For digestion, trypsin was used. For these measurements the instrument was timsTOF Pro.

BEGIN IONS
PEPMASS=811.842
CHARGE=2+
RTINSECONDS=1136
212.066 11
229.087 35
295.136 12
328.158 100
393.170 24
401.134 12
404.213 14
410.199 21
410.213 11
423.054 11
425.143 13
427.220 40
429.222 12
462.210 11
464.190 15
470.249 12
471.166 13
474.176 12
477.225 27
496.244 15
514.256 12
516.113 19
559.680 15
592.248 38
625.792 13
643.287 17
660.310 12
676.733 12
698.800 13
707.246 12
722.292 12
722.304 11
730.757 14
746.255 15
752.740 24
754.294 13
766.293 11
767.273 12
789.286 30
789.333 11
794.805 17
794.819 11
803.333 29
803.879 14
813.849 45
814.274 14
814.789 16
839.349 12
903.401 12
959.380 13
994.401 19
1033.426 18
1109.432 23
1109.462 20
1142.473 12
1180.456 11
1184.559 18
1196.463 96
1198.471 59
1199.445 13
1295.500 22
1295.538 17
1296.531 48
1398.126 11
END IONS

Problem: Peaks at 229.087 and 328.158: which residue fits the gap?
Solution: The two peaks differ by 99.071; this matches valine (V), residue mass 99.068.

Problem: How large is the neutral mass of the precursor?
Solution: 1621.669 Da [(m/z − 1.00728) × 2].

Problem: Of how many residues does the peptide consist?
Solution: 14 residues.

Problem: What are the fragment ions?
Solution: b2-NH3 212.066 | b2 229.087 | b3 328.158 | b4-NH3 410.199 | b4 427.220 | y4 477.225 | b5-H2O 496.244 | b5 514.256 | y5 592.248 | precursor-NH3++ 803.333 | y8 994.401 | y9 1109.432 | y10 1196.463 | y11 1295.538

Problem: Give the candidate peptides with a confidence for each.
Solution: NNVVSDC[+57.0215]LEDESNK
Confidence: 99%